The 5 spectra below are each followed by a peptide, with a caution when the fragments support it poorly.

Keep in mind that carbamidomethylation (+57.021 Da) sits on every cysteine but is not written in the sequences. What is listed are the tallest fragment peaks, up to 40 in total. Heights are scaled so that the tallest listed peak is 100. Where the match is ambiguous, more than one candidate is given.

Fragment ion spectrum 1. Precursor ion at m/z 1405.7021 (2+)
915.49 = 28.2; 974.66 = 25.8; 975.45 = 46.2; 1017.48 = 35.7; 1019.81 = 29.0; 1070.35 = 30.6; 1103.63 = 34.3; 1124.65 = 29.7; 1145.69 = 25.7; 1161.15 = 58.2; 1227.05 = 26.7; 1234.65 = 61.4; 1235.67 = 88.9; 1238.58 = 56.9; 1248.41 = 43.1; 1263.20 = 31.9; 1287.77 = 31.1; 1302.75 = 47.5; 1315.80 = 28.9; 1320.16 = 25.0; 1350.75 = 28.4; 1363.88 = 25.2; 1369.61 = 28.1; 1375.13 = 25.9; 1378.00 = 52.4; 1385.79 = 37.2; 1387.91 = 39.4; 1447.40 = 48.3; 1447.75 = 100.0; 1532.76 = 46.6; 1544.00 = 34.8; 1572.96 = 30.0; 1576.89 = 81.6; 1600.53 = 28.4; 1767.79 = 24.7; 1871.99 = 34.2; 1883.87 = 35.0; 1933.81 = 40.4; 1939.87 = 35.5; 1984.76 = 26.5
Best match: (+42.01)-SDMLPLATYSLNVEPYSPTPALNFK [highly likely]
PTMs: acetylation on the N-terminus
Calculated mass: 2809.3884 Da
Precursor neutral mass: 2809.390 Da
Order not shown by the fragments: S1-T8, Y9-L11, N12-V13, E14-Y16, S17-K25
What each peak is:
915.49 = 28.2 unknown; 974.66 = 25.8 y9; 975.45 = 46.2 unknown; 1017.48 = 35.7 unknown; 1019.81 = 29.0 unknown; 1070.35 = 30.6 unknown; 1103.63 = 34.3 b10-H2O; 1124.65 = 29.7 unknown; 1145.69 = 25.7 unknown; 1161.15 = 58.2 unknown; 1227.05 = 26.7 unknown; 1234.65 = 61.4 y11 or b11; 1235.67 = 88.9 unknown; 1238.58 = 56.9 unknown; 1248.41 = 43.1 unknown; 1263.20 = 31.9 unknown; 1287.77 = 31.1 unknown; 1302.75 = 47.5 unknown; 1315.80 = 28.9 unknown; 1320.16 = 25.0 unknown; 1350.75 = 28.4 unknown; 1363.88 = 25.2 y12; 1369.61 = 28.1 unknown; 1375.13 = 25.9 unknown; 1378.00 = 52.4 unknown; 1385.79 = 37.2 unknown; 1387.91 = 39.4 unknown; 1447.40 = 48.3 unknown; 1447.75 = 100.0 b13; 1532.76 = 46.6 unknown; 1544.00 = 34.8 unknown; 1572.96 = 30.0 unknown; 1576.89 = 81.6 y14; 1600.53 = 28.4 unknown; 1767.79 = 24.7 unknown; 1871.99 = 34.2 unknown; 1883.87 = 35.0 unknown; 1933.81 = 40.4 unknown; 1939.87 = 35.5 y17; 1984.76 = 26.5 unknown

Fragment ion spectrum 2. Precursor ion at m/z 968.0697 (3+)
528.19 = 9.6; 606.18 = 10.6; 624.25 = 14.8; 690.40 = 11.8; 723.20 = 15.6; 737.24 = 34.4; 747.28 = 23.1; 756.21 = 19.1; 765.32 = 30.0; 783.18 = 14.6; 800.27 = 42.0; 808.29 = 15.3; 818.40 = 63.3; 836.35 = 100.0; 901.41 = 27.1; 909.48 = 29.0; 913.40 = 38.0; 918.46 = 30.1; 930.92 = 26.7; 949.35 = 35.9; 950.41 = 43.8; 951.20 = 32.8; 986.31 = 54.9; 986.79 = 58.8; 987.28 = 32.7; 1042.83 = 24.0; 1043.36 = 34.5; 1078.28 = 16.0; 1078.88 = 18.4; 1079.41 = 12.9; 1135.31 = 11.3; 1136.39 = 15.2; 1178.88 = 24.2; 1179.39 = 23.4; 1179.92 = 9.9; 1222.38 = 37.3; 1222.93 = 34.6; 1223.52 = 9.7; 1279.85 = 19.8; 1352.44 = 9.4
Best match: EAGSNSSNAISLDDDDDDEDFGSSPSKK [highly likely]
PTMs: none
Calculated mass: 2901.1908 Da
Precursor neutral mass: 2901.187 Da
Order not shown by the fragments: E1-A2, G3-S4, N5-N8, S11-F21, G22-K28
What each peak is:
528.19 = 9.6 b6-H2O or y5-H2O; 606.18 = 10.6 unknown; 624.25 = 14.8 unknown; 690.40 = 11.8 y7; 723.20 = 15.6 unknown; 737.24 = 34.4 unknown; 747.28 = 23.1 b8; 756.21 = 19.1 unknown; 765.32 = 30.0 unknown; 783.18 = 14.6 unknown; 800.27 = 42.0 b9-H2O; 808.29 = 15.3 unknown; 818.40 = 63.3 b9; 836.35 = 100.0 unknown; 901.41 = 27.1 y26^3+; 909.48 = 29.0 unknown; 913.40 = 38.0 b10-H2O; 918.46 = 30.1 unknown; 930.92 = 26.7 unknown; 949.35 = 35.9 unknown; 950.41 = 43.8 unknown; 951.20 = 32.8 unknown; 986.31 = 54.9 unknown; 986.79 = 58.8 y18^2+; 987.28 = 32.7 unknown; 1042.83 = 24.0 unknown; 1043.36 = 34.5 y19^2+; 1078.28 = 16.0 unknown; 1078.88 = 18.4 y20^2+; 1079.41 = 12.9 unknown; 1135.31 = 11.3 b22^2+ or y21^2+; 1136.39 = 15.2 unknown; 1178.88 = 24.2 b23^2+ or y22^2+; 1179.39 = 23.4 unknown; 1179.92 = 9.9 unknown; 1222.38 = 37.3 b24^2+ or y23^2+; 1222.93 = 34.6 unknown; 1223.52 = 9.7 unknown; 1279.85 = 19.8 y24^2+; 1352.44 = 9.4 unknown

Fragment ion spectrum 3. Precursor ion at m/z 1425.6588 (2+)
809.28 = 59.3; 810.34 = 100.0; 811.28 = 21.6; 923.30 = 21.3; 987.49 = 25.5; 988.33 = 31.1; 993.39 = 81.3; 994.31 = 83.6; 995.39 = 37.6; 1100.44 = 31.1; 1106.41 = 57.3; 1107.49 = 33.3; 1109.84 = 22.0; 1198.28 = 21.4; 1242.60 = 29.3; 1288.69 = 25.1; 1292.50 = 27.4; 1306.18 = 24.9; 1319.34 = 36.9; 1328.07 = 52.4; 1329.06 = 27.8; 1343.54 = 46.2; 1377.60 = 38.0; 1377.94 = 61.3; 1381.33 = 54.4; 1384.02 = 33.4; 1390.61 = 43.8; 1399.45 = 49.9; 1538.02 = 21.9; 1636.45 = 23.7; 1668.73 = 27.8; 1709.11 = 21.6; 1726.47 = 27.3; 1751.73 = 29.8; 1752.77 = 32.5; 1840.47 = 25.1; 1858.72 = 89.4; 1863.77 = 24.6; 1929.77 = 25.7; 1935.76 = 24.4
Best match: DNMLLVDDAINDDNSVIAINSNTMDK [highly likely]
PTMs: none
Calculated mass: 2849.3059 Da
Precursor neutral mass: 2849.303 Da
Order not shown by the fragments: D1-A9, N11-N14, S15-V16, A18-I19, N20-K26
What each peak is:
809.28 = 59.3 y7; 810.34 = 100.0 unknown; 811.28 = 21.6 unknown; 923.30 = 21.3 unknown; 987.49 = 25.5 b9; 988.33 = 31.1 unknown; 993.39 = 81.3 y9; 994.31 = 83.6 unknown; 995.39 = 37.6 unknown; 1100.44 = 31.1 b10; 1106.41 = 57.3 y10; 1107.49 = 33.3 y10 M+1; 1109.84 = 22.0 unknown; 1198.28 = 21.4 unknown; 1242.60 = 29.3 unknown; 1288.69 = 25.1 unknown; 1292.50 = 27.4 y12; 1306.18 = 24.9 unknown; 1319.34 = 36.9 unknown; 1328.07 = 52.4 unknown; 1329.06 = 27.8 unknown; 1343.54 = 46.2 unknown; 1377.60 = 38.0 unknown; 1377.94 = 61.3 unknown; 1381.33 = 54.4 unknown; 1384.02 = 33.4 unknown; 1390.61 = 43.8 unknown; 1399.45 = 49.9 unknown; 1538.02 = 21.9 unknown; 1636.45 = 23.7 unknown; 1668.73 = 27.8 unknown; 1709.11 = 21.6 unknown; 1726.47 = 27.3 unknown; 1751.73 = 29.8 unknown; 1752.77 = 32.5 unknown; 1840.47 = 25.1 unknown; 1858.72 = 89.4 unknown; 1863.77 = 24.6 y17; 1929.77 = 25.7 unknown; 1935.76 = 24.4 unknown

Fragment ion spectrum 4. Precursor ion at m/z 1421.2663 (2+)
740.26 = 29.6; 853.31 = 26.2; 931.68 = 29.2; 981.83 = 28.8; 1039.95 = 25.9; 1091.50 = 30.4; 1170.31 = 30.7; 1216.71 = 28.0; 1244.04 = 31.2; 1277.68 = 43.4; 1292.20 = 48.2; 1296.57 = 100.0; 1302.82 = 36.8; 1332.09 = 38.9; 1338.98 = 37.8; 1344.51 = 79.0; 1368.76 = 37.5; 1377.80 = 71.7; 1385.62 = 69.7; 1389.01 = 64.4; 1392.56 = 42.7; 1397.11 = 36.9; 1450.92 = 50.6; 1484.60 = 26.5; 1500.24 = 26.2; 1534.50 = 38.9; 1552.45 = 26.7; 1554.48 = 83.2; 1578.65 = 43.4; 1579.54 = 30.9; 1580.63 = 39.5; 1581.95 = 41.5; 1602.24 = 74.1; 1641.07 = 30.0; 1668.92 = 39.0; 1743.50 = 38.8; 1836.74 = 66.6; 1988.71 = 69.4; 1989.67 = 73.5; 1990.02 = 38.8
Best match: DLLLLDVAPLSLGVGMQGDM(+15.99)FGIVVPR [less likely]; alternatively DLLLLDVAPLSLGVGM(+15.99)QGDMFGIVVPR [less likely]
Precursor neutral mass: 2840.518 Da
What each peak is (first sequence):
740.26 = 29.6 unknown; 853.31 = 26.2 b8; 931.68 = 29.2 unknown; 981.83 = 28.8 unknown; 1039.95 = 25.9 unknown; 1091.50 = 30.4 unknown; 1170.31 = 30.7 unknown; 1216.71 = 28.0 y11-H2O; 1244.04 = 31.2 unknown; 1277.68 = 43.4 unknown; 1292.20 = 48.2 unknown; 1296.57 = 100.0 unknown; 1302.82 = 36.8 b13-H2O; 1332.09 = 38.9 unknown; 1338.98 = 37.8 unknown; 1344.51 = 79.0 unknown; 1368.76 = 37.5 unknown; 1377.80 = 71.7 unknown; 1385.62 = 69.7 unknown; 1389.01 = 64.4 unknown; 1392.56 = 42.7 unknown; 1397.11 = 36.9 unknown; 1450.92 = 50.6 unknown; 1484.60 = 26.5 unknown; 1500.24 = 26.2 unknown; 1534.50 = 38.9 unknown; 1552.45 = 26.7 unknown; 1554.48 = 83.2 unknown; 1578.65 = 43.4 y15; 1579.54 = 30.9 y15 M+1; 1580.63 = 39.5 unknown; 1581.95 = 41.5 unknown; 1602.24 = 74.1 unknown; 1641.07 = 30.0 unknown; 1668.92 = 39.0 unknown; 1743.50 = 38.8 unknown; 1836.74 = 66.6 unknown; 1988.71 = 69.4 unknown; 1989.67 = 73.5 unknown; 1990.02 = 38.8 unknown

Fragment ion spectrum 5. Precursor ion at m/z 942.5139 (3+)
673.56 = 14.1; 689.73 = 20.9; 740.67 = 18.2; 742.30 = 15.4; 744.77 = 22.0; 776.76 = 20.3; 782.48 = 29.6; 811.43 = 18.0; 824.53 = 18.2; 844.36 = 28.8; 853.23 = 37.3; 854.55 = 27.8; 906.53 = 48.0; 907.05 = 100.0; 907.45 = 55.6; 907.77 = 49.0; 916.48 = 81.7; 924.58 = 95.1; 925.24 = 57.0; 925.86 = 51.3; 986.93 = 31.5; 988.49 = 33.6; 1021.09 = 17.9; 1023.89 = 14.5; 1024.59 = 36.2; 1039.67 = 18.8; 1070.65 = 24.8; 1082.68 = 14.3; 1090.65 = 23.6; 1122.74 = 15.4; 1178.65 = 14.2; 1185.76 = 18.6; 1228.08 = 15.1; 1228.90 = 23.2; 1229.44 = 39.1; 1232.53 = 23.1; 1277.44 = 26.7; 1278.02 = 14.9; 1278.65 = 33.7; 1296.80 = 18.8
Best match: DLLLLDVAPLSLGVGMQGDMFGIVVPR [about even]
Precursor neutral mass: 2824.520 Da
What each peak is:
673.56 = 14.1 unknown; 689.73 = 20.9 unknown; 740.67 = 18.2 unknown; 742.30 = 15.4 unknown; 744.77 = 22.0 unknown; 776.76 = 20.3 unknown; 782.48 = 29.6 b7; 811.43 = 18.0 unknown; 824.53 = 18.2 unknown; 844.36 = 28.8 unknown; 853.23 = 37.3 unknown; 854.55 = 27.8 unknown; 906.53 = 48.0 unknown; 907.05 = 100.0 unknown; 907.45 = 55.6 unknown; 907.77 = 49.0 unknown; 916.48 = 81.7 unknown; 924.58 = 95.1 unknown; 925.24 = 57.0 unknown; 925.86 = 51.3 unknown; 986.93 = 31.5 y19^2+; 988.49 = 33.6 unknown; 1021.09 = 17.9 unknown; 1023.89 = 14.5 unknown; 1024.59 = 36.2 unknown; 1039.67 = 18.8 unknown; 1070.65 = 24.8 unknown; 1082.68 = 14.3 unknown; 1090.65 = 23.6 y10; 1122.74 = 15.4 unknown; 1178.65 = 14.2 b23^2+; 1185.76 = 18.6 unknown; 1228.08 = 15.1 b24^2+; 1228.90 = 23.2 unknown; 1229.44 = 39.1 unknown; 1232.53 = 23.1 unknown; 1277.44 = 26.7 unknown; 1278.02 = 14.9 b25^2+; 1278.65 = 33.7 unknown; 1296.80 = 18.8 unknown

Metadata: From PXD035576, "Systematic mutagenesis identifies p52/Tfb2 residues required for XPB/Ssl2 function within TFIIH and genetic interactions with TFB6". The sample originates from Saccharomyces cerevisiae. The study tests which residues of the TFIIH subunit Tfb2 (p52) HubA domain are needed to hold the translocase Ssl2 (XPB) in TFIIH, using systematic mutagenesis in budding yeast lacking or carrying TFB6. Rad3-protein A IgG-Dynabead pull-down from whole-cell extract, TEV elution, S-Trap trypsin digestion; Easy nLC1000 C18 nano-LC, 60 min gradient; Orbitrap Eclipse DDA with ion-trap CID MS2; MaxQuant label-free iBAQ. The proteins had been digested by trypsin. The measurements were made on Orbitrap Eclipse. Fragment m/z values are accurate only to about 0.5.